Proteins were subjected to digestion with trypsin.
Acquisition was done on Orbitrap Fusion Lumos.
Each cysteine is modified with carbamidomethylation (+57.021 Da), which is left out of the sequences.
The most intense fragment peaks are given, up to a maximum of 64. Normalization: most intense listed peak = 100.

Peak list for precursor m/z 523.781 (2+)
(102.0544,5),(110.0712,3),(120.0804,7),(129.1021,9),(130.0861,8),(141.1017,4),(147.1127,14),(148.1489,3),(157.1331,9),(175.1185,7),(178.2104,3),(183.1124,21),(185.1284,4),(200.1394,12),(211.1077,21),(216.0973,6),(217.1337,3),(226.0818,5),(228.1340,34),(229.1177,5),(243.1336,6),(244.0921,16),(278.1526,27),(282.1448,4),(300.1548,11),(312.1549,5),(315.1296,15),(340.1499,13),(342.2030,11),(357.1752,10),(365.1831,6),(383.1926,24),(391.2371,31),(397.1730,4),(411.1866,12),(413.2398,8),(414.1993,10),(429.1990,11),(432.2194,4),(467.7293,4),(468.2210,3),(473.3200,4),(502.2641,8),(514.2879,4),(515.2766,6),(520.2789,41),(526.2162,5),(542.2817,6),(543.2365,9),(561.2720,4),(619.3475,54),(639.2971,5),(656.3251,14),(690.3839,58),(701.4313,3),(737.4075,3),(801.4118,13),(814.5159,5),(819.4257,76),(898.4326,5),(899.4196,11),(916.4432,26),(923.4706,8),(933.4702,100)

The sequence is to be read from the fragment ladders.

The precursor's neutral mass is 1045.547 Da, given m/z 523.781 and charge 2+.

Reading the y ions from the C-terminus, with water plus a proton (19.018) as the start:
y1 147.1127: +128.0949 = K
y2 278.1526: +131.0399 = M
y3 391.2371: +113.0845 = L/I
y4 520.2789: +129.0418 = E
y5 619.3475: +99.0686 = V
y6 690.3839: +71.0364 = A
y7 819.4257: +129.0418 = E
y8 933.4702: +114.0445 = N
Subtract the last y ion from the whole peptide (MH+): 113.08 = L/I

With a proton (1.007) as the starting point, the b ladder from the N-terminus reads:
b2 228.1340: +227.1267 = possibly A + R, or L/I + N, or Q + V
b3 357.1752: +129.0412 = E
b(n) 656.3251: +299.1499 = possibly L/I + W
Subtracting water and the last b ion from MH+: 372.22 = a gap, not read here

The matched peptide is INEAVELMK, calculated mass 1045.548 Da. The mass differences alone cannot distinguish L from I.

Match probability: 99%
Peak labels:
933.4702	y8
819.4257	y7
690.3839	y6
619.3475	y5
520.2789	y4
228.1340	b2
391.2371	y3
278.1526	y2
916.4432	y8-NH3
211.1077	b2-NH3
244.0921	internal NE
315.1296	internal NEA
147.1127	y1
656.3251	b6
801.4118	y7-H2O
340.1499	b3-NH3
411.1866	b4-NH3
200.1394	a2
342.2030	internal VEL
429.1990	internal EAVE
300.1548	internal EAV
414.1993	internal NEAV
357.1752	b3
129.1021	y1-H2O
413.2398	internal AVEL
130.0861	y1-NH3
502.2641	y4-H2O
243.1336	internal EL
216.0973	internal NE-CO
229.1177	internal VE
226.0818	internal NE-H2O
639.2971	b6-NH3
102.0544	imm. E
282.1448	internal EAV-H2O